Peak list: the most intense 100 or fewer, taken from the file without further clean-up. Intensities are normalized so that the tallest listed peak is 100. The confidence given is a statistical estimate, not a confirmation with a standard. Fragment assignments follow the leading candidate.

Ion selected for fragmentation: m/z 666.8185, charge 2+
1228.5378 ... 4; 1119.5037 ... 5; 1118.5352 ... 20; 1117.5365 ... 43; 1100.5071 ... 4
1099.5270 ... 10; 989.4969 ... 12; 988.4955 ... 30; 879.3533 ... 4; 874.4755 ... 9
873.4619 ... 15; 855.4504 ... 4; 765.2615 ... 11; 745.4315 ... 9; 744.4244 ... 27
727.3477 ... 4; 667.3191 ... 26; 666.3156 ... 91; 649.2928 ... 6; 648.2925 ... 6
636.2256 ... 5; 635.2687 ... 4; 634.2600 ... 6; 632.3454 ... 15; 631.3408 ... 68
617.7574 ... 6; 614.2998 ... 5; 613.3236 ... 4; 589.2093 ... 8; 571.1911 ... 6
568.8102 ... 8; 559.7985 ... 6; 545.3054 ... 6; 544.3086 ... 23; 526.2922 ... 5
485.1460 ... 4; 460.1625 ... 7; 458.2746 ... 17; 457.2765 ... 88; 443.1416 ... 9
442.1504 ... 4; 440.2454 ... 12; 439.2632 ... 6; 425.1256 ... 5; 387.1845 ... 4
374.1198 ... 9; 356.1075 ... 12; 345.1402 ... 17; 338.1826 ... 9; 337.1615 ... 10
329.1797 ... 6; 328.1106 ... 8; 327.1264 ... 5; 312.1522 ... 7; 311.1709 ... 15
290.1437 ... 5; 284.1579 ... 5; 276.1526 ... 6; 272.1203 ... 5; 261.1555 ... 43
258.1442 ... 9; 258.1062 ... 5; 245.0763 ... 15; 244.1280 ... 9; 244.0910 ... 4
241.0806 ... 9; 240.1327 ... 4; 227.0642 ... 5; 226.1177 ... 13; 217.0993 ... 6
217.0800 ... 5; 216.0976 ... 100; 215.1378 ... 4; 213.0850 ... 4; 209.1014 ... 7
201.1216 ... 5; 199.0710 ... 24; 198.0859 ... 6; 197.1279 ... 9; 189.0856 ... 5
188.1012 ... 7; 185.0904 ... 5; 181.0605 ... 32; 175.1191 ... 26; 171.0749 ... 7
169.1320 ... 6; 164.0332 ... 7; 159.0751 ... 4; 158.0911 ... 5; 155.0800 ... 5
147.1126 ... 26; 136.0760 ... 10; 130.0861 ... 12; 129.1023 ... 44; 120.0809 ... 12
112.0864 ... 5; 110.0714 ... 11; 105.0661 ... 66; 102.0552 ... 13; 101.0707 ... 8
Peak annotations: 147.1126 = y1, 261.1555 = y2, 457.2765 = y4, 544.3086 = y5, 631.3408 = y6, 744.4244 = y7, 873.4619 = y8, 988.4955 = y9, 1117.5365 = y10, 216.0976 = b2, 345.1402 = b3, 460.1625 = b4, 589.2093 = b5, 129.1023 = y1-H2O, 130.0861 = y1-NH3, 244.1280 = y2-NH3, 439.2632 = y4-H2O, 440.2454 = y4-NH3, 526.2922 = y5-H2O, 613.3236 = y6-H2O, 855.4504 = y8-H2O, 1099.5270 = y10-H2O, 1100.5071 = y10-NH3, 614.2998 = y11-H2O^2, 198.0859 = b2-H2O, 199.0710 = b2-NH3, 327.1264 = b3-H2O, 328.1106 = b3-NH3, 443.1416 = b4-NH3, 188.1012 = a2, 169.1320 = int PV-CO, 185.0904 = int SP, 197.1279 = int PV, 201.1216 = int IS, 217.0800 = int ED-CO, 227.0642 = int ED-H2O, 245.0763 = int ED, 258.1062 = int QE, 284.1579 = int SPV, 311.1709 = int PVN, 356.1075 = int EDE-H2O, 374.1198 = int EDE, 101.0707 = immonium Q, 102.0552 = immonium E, 217.0993 = b2 13C, 632.3454 = y6 13C, 745.4315 = y7 13C, 989.4969 = y9 13C, 1118.5352 = y10 13C
Best hit: SQEDEISSPVNK
Confidence: confident
Other possibilities: none
Modified residues: none
Molecular formula: C54H89N15O24
Share of listed intensity explained: 61%
Bonds covered: 9 of 11
From protein: Telomere-associated protein RIF1 (RIF1, Q5UIP0)
Position in protein: 2189-2200
Protein's organism: Homo sapiens
Observed mass: 1331.622 Da

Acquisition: The sample was obtained from Homo sapiens. Conditions of this sample: strain: VCaP; material: prostate cancer cell line. Proteins were proteolysed with trypsin. Fragmentation was carried out by HCD, with Q Exactive Plus as the instrument.